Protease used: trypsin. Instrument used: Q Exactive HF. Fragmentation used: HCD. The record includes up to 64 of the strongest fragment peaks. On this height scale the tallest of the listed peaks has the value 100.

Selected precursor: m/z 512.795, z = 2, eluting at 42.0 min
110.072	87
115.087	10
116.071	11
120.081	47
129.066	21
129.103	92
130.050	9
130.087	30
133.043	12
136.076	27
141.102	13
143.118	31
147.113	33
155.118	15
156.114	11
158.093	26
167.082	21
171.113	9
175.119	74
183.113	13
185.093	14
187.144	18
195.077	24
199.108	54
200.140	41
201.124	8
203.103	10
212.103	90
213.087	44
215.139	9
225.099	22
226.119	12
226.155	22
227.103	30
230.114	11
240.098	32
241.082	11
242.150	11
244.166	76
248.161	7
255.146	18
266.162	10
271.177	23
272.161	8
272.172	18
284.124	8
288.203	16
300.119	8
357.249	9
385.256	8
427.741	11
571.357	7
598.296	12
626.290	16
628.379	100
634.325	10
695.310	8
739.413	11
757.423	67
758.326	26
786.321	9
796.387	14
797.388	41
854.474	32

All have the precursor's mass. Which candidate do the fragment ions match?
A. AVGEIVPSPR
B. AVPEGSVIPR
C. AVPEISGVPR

Option B. Count of matched b and y ions: 5 for A, 9 for B and 7 for C.

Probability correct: 0.99
Matched peaks: [(628.379, "y6"), (175.119, "y1"), (757.423, "y7"), (854.474, "y8"), (143.118, "a2"), (158.093, "y1-NH3"), (255.146, "y2-NH3"), (272.172, "y2"), (427.741, "y8(2+)"), (739.413, "y7-H2O"), (171.113, "b2"), (284.124, "internal-PEG"), (385.256, "y3"), (571.357, "y5")]